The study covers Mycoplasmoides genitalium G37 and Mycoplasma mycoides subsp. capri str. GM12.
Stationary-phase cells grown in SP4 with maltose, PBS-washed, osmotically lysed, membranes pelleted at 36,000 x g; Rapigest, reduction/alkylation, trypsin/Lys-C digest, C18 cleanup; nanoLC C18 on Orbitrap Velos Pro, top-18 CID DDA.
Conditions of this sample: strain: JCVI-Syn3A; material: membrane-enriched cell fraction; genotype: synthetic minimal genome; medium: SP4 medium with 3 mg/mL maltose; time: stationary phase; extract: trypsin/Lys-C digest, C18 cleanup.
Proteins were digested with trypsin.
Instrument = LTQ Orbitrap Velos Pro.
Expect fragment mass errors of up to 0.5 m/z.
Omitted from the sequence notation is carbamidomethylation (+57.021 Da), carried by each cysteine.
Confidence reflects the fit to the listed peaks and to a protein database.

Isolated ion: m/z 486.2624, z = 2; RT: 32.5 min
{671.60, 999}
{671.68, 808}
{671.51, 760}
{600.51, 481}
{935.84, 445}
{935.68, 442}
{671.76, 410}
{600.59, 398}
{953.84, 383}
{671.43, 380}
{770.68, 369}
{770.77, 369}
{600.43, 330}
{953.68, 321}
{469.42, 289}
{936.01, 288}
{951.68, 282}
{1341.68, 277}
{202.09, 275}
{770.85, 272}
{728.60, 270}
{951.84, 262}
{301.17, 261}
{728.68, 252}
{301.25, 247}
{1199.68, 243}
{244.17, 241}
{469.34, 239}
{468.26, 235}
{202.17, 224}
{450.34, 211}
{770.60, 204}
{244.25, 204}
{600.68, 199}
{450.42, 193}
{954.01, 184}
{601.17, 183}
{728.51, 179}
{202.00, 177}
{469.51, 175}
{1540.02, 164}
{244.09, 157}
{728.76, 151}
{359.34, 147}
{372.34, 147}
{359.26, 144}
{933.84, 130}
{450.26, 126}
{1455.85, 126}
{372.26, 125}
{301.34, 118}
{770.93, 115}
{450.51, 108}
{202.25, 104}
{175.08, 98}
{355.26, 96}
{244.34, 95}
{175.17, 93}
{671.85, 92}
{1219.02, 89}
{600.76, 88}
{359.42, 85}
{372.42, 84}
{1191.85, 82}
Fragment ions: y2 +PK (244.25), y3 +D (359.34), y5 +LQ (600.51), y6 +A (671.60), y7 +V (770.68), b2 +SN (202.09), b3 +V (301.25), b4 +A (372.34), b7 +LQD (728.60), y4-H2O (469.42), b4-NH3 (355.26)
Possible peptides:
  SNVALQDPK (likely)
Precursor neutral mass: 970.510 Da